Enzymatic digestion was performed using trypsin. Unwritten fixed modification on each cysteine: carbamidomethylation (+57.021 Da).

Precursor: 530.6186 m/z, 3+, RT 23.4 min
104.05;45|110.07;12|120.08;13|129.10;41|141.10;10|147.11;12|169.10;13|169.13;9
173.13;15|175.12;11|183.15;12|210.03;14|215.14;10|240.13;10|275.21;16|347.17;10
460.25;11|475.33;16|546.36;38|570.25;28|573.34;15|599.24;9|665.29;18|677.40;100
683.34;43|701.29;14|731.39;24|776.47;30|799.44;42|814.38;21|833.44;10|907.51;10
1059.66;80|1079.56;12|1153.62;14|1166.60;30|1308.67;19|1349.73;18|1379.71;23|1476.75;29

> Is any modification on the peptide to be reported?
No, nothing to report.

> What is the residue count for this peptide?
Residues: 16.

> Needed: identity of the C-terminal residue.
Lysine (K).

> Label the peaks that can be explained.
147.11 → y1 +K
275.21 → y2 +K
475.33 → y4 +TV
546.36 → y5 +A
677.40 → y6 +M
776.47 → y7 +V
907.51 → y8 +M
1079.56 → y10 +GD
1166.60 → y11 +S
1308.67 → y13 +AA
1379.71 → y14 +A
1476.75 → y15 +P
683.34 → b8
814.38 → b9 +M
129.10 → y1-H2O
183.15 → a2
141.10 → internal-PA-CO
169.10 → internal-PA
240.13 → internal-PAA
104.05 → M immonium

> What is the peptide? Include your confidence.
LPAAASGDMVMATVKK
ID confidence: firm

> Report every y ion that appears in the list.
y1, y2, y4, y5, y6, y7, y8, y10, y11, y13, y14 and y15.

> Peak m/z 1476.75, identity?
m/z 1476.75 = y15; the last 15 residues (PAAASGDMVMATVKK), charge 1+.

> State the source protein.
60S ribosomal protein L23, putative (ACA1_203760, L8GW62), residues 52 to 67.